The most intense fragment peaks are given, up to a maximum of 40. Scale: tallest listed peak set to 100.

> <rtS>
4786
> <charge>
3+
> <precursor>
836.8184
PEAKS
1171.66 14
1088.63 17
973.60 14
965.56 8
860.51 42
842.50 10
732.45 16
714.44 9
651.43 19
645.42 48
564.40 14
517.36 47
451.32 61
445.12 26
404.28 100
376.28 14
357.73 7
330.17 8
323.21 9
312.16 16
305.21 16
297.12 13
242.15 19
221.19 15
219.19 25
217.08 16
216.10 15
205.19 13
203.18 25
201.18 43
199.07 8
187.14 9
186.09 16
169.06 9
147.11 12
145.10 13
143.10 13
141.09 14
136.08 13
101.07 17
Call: (itraq8)-VLQSQLDTLLQGQESIK(itraq8)
Certainty: very high
Close rivals: none
Molecular formula: C96[13C]14H190N28[15N]2O35; Calculated monoisotopic mass: 2507.4420 Da; Backbone bonds with an ion: 11 of 16; Order not fixed by the main ion series: T8-Q11, G12-E14
Peak assignments:
imm Q: 101.07
internal-QG: 186.09
internal-DT-H2O: 199.07
internal-QS: 216.10
internal-DT: 217.08
internal-LQ: 242.15
whole tag: 305.21
internal-LDT-H2O: 312.16
internal-LDT: 330.17
a1: 376.28
b1: 404.28
y1: 451.32
b2: 517.36
y2: 564.40
b3: 645.42
y3: 651.43
b4-H2O: 714.44
b4: 732.45
b5-H2O: 842.50
b5: 860.51
y6: 965.56
b6: 973.60
b7: 1088.63
b8-H2O: 1171.66

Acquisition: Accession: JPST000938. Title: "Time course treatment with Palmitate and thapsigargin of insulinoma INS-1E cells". The sample was obtained from Rattus rattus. Sample conditions: material: INS-1E insulinoma cells; strain: INS-1E. The protease here was trypsin. The instrument was LTQ Orbitrap Velos, and the fragmentation method was HCD.